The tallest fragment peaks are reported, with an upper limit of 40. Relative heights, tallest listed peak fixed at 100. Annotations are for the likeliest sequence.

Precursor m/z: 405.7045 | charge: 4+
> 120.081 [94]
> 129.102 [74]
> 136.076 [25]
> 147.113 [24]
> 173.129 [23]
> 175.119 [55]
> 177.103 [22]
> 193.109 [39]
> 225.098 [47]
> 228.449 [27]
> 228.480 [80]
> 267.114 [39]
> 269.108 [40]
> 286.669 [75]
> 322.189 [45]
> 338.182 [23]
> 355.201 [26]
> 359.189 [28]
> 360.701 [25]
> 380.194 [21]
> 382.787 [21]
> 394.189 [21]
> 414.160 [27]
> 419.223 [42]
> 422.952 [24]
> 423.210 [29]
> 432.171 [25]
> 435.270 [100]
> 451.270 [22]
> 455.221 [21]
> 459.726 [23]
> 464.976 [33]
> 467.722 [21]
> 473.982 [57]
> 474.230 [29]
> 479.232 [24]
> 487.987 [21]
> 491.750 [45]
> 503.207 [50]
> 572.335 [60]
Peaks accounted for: 147.113: y(1), 419.223: y(4), 225.098: b(2), 338.182: b(3), 451.270: b(4), 359.189: b(6)²⁺, 129.102: y(1)-H2O
Best match: HSLLEHM[Oxidation]SLHSGQK [90%]
Modified residues: oxidation on M7
Theoretical neutral mass: 1618.7886 Da
Matched intensity: 17%
Backbone bonds with an ion: 6 of 13
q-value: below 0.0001
Protein match: Zinc finger and BTB domain-containing protein 24 (ZBTB24, O43167)
Location: 363-376
Protein's organism: Homo sapiens
Residues whose order the peaks leave open: H1-S2, E5-H6, M7-H10, S11-Q13
Looks chimeric with: HMYAHSGEHHLFR (4+), giving 175.119: y(1), 269.108: b(2), 322.189: y(2), 432.171: b(3), 435.270: y(3), 503.207: b(4), 572.335: y(4)

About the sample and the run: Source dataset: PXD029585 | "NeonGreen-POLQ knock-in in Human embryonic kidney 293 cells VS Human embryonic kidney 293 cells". The sample was sourced from Homo sapiens. Recorded for this sample: strain: HEK-293T; material: nuclear extract; extract: mNeonGreen-Trap immunoprecipitation. The sample was digested using trypsin. The peptide ions were fragmented by HCD; the mass spectrometer was Orbitrap Exploris 480.